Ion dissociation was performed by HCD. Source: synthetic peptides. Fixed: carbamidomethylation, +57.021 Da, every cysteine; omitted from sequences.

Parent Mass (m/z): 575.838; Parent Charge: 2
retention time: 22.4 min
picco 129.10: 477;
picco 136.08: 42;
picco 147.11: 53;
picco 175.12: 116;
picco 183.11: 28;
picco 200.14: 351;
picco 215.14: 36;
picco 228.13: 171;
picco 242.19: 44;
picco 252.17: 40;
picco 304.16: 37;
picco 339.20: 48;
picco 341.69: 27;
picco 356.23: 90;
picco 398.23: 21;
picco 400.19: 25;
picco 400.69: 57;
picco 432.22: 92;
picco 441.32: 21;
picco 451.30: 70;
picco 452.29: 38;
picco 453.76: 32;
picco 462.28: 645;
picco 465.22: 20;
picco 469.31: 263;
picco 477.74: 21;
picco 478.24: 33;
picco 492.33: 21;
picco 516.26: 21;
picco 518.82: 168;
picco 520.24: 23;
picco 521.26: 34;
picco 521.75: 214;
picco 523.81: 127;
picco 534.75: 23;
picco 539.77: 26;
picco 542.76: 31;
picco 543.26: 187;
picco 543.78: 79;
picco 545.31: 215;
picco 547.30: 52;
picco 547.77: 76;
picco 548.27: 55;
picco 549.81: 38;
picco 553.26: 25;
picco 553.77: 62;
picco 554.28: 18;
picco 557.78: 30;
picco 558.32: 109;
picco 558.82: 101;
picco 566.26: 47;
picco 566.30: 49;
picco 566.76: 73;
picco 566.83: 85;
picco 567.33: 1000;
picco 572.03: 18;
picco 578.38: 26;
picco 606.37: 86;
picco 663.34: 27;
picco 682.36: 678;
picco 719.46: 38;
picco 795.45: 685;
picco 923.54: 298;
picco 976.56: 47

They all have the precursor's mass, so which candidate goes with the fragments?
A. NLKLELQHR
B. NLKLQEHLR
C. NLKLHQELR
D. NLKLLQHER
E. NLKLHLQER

E, NLKLHLQER.

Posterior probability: 99%
Peak identities:
ion	m/z
precursor-17^2	567.33
y6	795.45
y5	682.36
y7^2	462.28
a2	200.14
y7	923.54
b4	469.31
y4	545.31
b2	228.13
y8^2	518.82
y1	175.12
y3	432.22
b3	356.23
b5	606.37
precursor-18^2	566.83
b4-18	451.30
b3-17	339.20
b8	976.56
internal LK	242.19
b6	719.46
b4-17	452.29
y2	304.16
y7-17^2	453.76
y5^2	341.69
a5	578.38
y6^2	398.23
a4	441.32
internal LKLH	492.33